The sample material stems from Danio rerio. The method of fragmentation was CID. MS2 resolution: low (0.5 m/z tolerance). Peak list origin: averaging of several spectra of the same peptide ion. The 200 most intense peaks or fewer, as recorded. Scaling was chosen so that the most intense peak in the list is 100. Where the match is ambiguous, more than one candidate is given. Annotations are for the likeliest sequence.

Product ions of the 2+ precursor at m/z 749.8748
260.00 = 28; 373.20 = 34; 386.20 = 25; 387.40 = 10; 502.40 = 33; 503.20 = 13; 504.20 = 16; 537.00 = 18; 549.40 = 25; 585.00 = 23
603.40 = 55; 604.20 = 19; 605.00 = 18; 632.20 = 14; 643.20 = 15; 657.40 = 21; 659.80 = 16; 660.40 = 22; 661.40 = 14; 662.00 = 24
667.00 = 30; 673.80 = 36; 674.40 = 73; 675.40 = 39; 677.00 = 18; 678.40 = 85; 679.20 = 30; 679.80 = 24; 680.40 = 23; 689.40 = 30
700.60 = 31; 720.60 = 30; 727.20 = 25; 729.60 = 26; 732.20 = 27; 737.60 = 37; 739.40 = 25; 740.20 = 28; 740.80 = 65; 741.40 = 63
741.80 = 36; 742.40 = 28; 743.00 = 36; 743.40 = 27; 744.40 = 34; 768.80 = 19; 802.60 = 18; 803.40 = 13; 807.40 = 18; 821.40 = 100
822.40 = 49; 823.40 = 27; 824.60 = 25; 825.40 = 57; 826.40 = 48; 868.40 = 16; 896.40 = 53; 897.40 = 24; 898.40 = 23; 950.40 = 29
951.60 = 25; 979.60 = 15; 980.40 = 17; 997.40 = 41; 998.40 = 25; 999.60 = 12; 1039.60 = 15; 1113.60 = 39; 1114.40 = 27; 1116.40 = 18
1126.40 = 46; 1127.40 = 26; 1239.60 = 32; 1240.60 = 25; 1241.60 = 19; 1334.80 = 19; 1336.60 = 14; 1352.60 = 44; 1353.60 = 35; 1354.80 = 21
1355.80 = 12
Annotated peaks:
260.00 y2
373.20 y3
386.20 b4
502.40 y4
503.20 y4+i
549.40 b5
603.40 y5
657.40 y6-NH3
660.40 b6-H2O
674.40 y6
675.40 y6+i
678.40 b6
740.80 parent-H2O²⁺
807.40 b7-H2O
821.40 y7
822.40 y7+i
825.40 b7
896.40 b8
897.40 b8+i
950.40 y8
979.60 b9-H2O
980.40 b9-NH3
997.40 b9
998.40 b9+i
1113.60 y9
1114.40 y9+i
1126.40 b10
1127.40 b10+i
1239.60 b11
1240.60 b11+i
1334.80 b12-H2O
1352.60 b12
1353.60 b12+i
Call: GSLQYEFATEILQ
Match probability: 0.99
Elemental formula: C68H103N15O23 | Theoretical neutral mass: 1497.7351 Da | Intensity explained: 52% | Bonds covered: 9 of 12 | Residues the ladder does not order: G1-Q4